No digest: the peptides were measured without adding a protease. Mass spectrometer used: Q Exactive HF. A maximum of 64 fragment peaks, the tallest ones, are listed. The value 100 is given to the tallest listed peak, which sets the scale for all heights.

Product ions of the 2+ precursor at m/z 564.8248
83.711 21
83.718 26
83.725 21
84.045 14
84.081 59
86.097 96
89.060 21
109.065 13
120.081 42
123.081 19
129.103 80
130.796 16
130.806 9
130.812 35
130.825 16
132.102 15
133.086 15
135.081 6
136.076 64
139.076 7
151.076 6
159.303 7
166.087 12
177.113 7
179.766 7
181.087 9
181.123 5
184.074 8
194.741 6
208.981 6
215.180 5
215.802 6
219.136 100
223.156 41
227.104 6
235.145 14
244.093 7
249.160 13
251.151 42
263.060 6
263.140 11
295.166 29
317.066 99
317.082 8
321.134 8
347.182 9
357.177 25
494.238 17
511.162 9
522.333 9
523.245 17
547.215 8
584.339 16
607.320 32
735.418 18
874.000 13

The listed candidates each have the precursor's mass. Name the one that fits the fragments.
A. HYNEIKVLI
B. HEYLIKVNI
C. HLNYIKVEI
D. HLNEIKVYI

Best fit: D
Matched ions (b and y): 1 for A, 1 for B, 2 for C and 7 for D.

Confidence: 99%
Annotated peaks: 84.045 -> imm. E-18, 84.081 -> imm. K-17, 86.097 -> imm. L/I, 132.102 -> y1, 136.076 -> imm. Y, 223.156 -> a2, 251.151 -> b2, 295.166 -> y2, 347.182 -> b3-18, 357.177 -> internal LNE, 494.238 -> b4, 522.333 -> y4, 607.320 -> b5, 735.418 -> b6